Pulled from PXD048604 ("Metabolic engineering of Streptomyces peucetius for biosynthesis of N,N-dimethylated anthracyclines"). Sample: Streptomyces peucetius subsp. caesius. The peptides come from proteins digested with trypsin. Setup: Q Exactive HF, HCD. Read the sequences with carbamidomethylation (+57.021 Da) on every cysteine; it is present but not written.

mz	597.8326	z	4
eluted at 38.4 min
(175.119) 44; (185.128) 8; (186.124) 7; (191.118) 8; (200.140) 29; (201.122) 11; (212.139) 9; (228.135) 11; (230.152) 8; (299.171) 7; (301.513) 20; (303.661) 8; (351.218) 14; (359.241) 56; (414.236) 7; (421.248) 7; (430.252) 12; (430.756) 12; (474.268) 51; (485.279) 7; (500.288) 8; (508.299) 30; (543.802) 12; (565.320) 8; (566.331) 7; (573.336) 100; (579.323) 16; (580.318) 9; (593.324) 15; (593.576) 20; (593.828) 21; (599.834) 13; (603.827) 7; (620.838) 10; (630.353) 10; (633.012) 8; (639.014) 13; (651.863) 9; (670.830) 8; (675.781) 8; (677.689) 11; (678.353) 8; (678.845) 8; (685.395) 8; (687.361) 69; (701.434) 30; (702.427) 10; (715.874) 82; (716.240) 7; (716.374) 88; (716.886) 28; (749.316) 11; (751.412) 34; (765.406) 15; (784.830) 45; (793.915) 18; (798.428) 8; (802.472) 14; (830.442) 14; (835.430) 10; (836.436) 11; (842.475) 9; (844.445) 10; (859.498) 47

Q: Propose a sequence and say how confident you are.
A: RYERPLLASATDGVGTKVDIAR
Estimated confidence: 0.99

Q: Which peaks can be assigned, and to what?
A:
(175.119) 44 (y1); (185.128) 8 (internal LA); (186.124) 7 (?); (191.118) 8 (?); (200.140) 29 (?); (201.122) 11 (?); (212.139) 9 (internal TK-H2O); (228.135) 11 (?); (230.152) 8 (internal TK); (299.171) 7 (?); (301.513) 20 (?); (303.661) 8 (?); (351.218) 14 (y6 2+); (359.241) 56 (y3); (414.236) 7 (?); (421.248) 7 (y8-H2O 2+); (430.252) 12 (y8 2+); (430.756) 12 (y8 2+ iso1); (474.268) 51 (y4); (485.279) 7 (?); (500.288) 8 (b8 2+); (508.299) 30 (y10 2+); (543.802) 12 (b9 2+); (565.320) 8 (?); (566.331) 7 (?); (573.336) 100 (y5); (579.323) 16 (b10 2+); (580.318) 9 (?); (593.324) 15 (precursor-H2O 4+); (593.576) 20 (precursor-NH3 4+); (593.828) 21 (precursor-NH3 4+ iso1); (599.834) 13 (?); (603.827) 7 (?); (620.838) 10 (b11-H2O 2+); (630.353) 10 (?); (633.012) 8 (?); (639.014) 13 (b18 3+); (651.863) 9 (y13 2+); (670.830) 8 (?); (675.781) 8 (?); (677.689) 11 (?); (678.353) 8 (b12-H2O 2+); (678.845) 8 (b12-NH3 2+); (685.395) 8 (?); (687.361) 69 (b12 2+); (701.434) 30 (y6); (702.427) 10 (?); (715.874) 82 (b13 2+); (716.240) 7 (?); (716.374) 88 (b13 2+ iso1); (716.886) 28 (?); (749.316) 11 (?); (751.412) 34 (?); (765.406) 15 (b14 2+); (784.830) 45 (?); (793.915) 18 (b15 2+); (798.428) 8 (b6-NH3); (802.472) 14 (y7); (830.442) 14 (?); (835.430) 10 (b16-H2O 2+); (836.436) 11 (?); (842.475) 9 (y8-NH3); (844.445) 10 (b16 2+); (859.498) 47 (y8)

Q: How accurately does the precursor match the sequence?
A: With a calculated m/z of 597.8303, the error comes to +3.8 ppm.